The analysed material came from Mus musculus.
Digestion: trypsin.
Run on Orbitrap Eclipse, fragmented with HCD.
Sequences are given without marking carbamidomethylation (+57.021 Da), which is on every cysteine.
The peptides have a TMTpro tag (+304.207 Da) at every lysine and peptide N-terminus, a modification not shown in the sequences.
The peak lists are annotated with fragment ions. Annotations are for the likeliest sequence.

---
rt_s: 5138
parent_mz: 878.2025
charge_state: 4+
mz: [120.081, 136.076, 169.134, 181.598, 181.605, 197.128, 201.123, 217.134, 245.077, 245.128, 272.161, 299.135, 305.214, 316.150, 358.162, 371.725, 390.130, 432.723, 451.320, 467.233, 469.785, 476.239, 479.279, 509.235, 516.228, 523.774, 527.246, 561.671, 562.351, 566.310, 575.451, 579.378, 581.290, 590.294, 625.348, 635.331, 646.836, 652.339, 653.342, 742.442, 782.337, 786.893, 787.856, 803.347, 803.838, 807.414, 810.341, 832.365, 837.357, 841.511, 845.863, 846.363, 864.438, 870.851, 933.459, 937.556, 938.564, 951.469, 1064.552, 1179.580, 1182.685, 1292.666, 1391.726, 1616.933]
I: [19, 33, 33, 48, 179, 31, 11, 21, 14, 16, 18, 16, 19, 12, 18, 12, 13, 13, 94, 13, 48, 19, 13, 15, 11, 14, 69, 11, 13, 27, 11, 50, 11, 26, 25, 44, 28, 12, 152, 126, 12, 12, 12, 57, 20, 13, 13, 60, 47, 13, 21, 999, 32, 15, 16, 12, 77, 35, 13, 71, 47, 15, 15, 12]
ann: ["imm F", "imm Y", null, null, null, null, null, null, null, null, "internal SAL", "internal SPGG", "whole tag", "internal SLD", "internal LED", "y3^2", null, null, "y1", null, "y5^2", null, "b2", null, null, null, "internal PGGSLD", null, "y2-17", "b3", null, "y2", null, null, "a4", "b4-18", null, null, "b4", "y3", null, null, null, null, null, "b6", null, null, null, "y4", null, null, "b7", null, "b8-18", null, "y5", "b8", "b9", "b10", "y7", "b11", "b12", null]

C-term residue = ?
Lysine (K)

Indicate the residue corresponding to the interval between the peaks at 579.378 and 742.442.
Spacing 163.064 -> tyrosine (Y), residue mass 163.063.

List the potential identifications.
SSSSPGGSLDLVSALEDYEEPFPVYQK
How sure: confident

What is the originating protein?
IQCJ-SCHIP1 readthrough transcript protein (Iqcj-Schip1, A0A088MLT8), residues 135 to 161 (not unique: other genes encoding it, 1).

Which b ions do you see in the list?
b2, b3, b4, b6, b7, b8, b9, b10, b11 and b12.

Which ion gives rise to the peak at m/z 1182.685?
Assignment for m/z 1182.685: y7, i.e. the last 7 residues (PFPVYQK), charge 1+.